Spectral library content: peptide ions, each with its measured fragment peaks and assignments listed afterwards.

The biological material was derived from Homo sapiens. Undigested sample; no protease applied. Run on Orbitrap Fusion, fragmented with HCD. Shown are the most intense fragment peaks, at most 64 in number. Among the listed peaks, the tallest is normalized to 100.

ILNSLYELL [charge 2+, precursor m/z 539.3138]
84.045 4 = imm(E-H2O)
86.092 3
86.094 4
86.097 100 = imm(L/I)
87.056 2 = imm(N)
89.060 4
102.055 8 = imm(E)
104.053 3
120.081 12
132.103 40 = y1
133.087 4
136.077 13 = imm(Y)
150.059 7
169.135 5
173.130 7 = internal SL-CO
187.145 3
197.130 7
199.182 7 = a2
201.125 4 = internal SL
202.084 3 = internal NS
215.141 4 = internal EL-CO
227.177 7 = b2
228.136 3 = internal LN
233.167 8
243.136 3 = internal EL
244.094 4
245.188 15 = y2
261.092 3
261.162 9
293.116 6 = internal YE
296.199 2
297.158 5 = internal LNS-H2O
310.215 4
315.169 7 = internal LNS
341.221 3 = b3
374.230 3 = y3
383.232 3
393.147 4
406.201 3 = internal LYE
410.244 4 = b4-H2O
417.228 3
428.254 6 = b4
473.770 8
513.344 2 = a5
523.329 3 = b5-H2O
530.311 2 = precursor-H2O++
537.296 4 = y4
541.339 7 = b5
570.370 3
683.455 3
684.458 5
686.393 2 = b6-H2O
687.379 3 = b6-NH3
702.353 4
703.353 6
704.404 6 = b6
720.363 4
815.436 4 = b7-H2O
816.424 10 = b7-NH3
833.447 27 = b7
927.545 3
928.529 4 = b8-H2O
929.507 9 = b8-NH3
946.532 18 = b8
Match confidence: confident

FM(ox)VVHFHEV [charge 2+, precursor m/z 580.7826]
84.044 6 = imm(E-H2O)
84.080 21
86.096 16
110.071 25 = imm(H)
112.086 6
115.086 5
120.080 35 = imm(F)
129.102 22
136.075 38
157.133 5
173.128 6
173.487 7
175.118 22
183.112 6
214.086 40
229.118 9 = y2-H2O
231.112 7 = b2-CH4SO
251.113 10
265.118 20
269.124 6
271.176 23
285.134 10
288.203 16
293.113 15
295.111 12 = b2
336.203 5
384.188 11 = y3
394.179 7 = b3
404.184 6
432.187 11
449.214 8
467.225 100
522.244 7 = b8++
531.253 8 = y4
540.246 7
548.780 8 = precursor-CH4SO++
553.408 5
553.572 6
554.654 6
554.743 8
554.824 13
555.076 7
555.991 8
556.078 8
556.159 36
556.244 26
556.327 31
556.411 14
563.284 5
596.897 5
597.081 9
597.170 9
597.262 5
597.351 7
597.534 11
605.171 5
605.268 5
605.353 7
650.307 5 = y5-H2O
668.315 9 = y5
711.996 5
712.333 13
767.384 9 = y6
866.453 11 = y7
Match confidence: confident

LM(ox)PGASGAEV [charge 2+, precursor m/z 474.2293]
84.044 38 = imm(E-H2O)
84.081 7
86.096 34 = imm(L/I)
101.071 11 = internal GA-CO
102.055 56 = imm(E)
118.086 100 = y1
120.081 15
129.066 7 = internal GA
129.102 7
143.118 6
146.596 10
146.604 15
146.613 30
146.622 14
146.630 9
155.081 16 = internal PG
166.086 10
172.108 9
180.102 63
183.113 27
185.165 15
189.123 11
201.087 13 = internal AE
213.160 11
216.098 6 = internal GAS
219.149 6
226.119 15 = internal PGA
229.118 52 = y2-H2O
244.100 9
247.129 17 = y2
261.127 15 = b2
281.124 7
295.140 9
313.151 10 = internal PGAS
345.140 8 = internal SGAE
351.168 22
352.161 7
370.172 11 = internal PGASG
413.215 8
415.201 16 = b4
415.692 21
423.199 6
441.210 17 = internal PGASGA
451.245 19
462.220 9 = y5
465.223 11 = precursor-H2O++
486.238 18 = b5
548.325 6
566.294 8 = b7-CH4SO
570.252 29
612.281 9 = b7-H2O
630.291 33 = b7
637.330 16 = b8-CH4SO
663.349 7
672.355 6
683.320 10 = b8-H2O
687.330 15 = y8
701.327 58 = b8
733.384 9
734.386 28
758.356 10
766.372 6 = b9-CH4SO
812.360 7 = b9-H2O
830.370 89 = b9
Match confidence: confident